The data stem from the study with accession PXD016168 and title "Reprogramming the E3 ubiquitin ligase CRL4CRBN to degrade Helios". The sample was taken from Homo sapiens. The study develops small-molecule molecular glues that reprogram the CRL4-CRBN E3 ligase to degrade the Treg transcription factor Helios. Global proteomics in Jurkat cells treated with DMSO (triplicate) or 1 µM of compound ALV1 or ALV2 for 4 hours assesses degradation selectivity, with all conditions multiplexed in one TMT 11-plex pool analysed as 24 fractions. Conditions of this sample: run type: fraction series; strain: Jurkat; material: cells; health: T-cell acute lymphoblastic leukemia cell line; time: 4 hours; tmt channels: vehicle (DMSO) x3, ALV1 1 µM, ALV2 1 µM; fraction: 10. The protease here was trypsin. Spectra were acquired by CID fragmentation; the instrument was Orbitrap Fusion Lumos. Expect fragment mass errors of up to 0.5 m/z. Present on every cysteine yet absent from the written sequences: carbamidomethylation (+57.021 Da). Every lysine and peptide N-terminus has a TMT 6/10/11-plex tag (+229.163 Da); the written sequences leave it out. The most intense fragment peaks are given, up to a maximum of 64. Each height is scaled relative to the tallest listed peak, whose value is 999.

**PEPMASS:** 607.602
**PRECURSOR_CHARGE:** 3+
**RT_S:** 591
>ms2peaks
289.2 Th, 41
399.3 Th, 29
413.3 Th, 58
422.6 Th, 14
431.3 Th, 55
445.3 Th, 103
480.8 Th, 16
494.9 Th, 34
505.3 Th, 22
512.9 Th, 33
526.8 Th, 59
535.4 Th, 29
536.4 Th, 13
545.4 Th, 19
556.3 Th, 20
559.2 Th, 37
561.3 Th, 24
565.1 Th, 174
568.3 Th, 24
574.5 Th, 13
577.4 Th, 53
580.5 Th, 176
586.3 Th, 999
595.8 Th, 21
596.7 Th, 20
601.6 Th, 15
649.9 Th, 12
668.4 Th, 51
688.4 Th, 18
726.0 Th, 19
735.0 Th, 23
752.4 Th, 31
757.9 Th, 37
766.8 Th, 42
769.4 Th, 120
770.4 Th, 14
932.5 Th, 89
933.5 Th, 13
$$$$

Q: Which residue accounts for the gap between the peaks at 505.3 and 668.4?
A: A residue mass of 163.1, that of tyrosine (Y), matches the observed gap of 163.1.

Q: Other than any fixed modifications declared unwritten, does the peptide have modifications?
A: Yep: oxidation on M1 and oxidation on M2.

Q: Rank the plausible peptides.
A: M(ox)M(ox)NGGHYTYSENR
Confidence: secure

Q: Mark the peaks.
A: y2 = 289.2, b6^2 = 445.3, y4 = 505.3, y8^2 = 535.4, b8-H2O^2 = 568.3, b8^2 = 577.4, y5 = 668.4, b5 = 752.4, b11-H2O^2 = 757.9, b11^2 = 766.8, y6 = 769.4, y6 M+1 = 770.4, y7 = 932.5, y7 M+1 = 933.5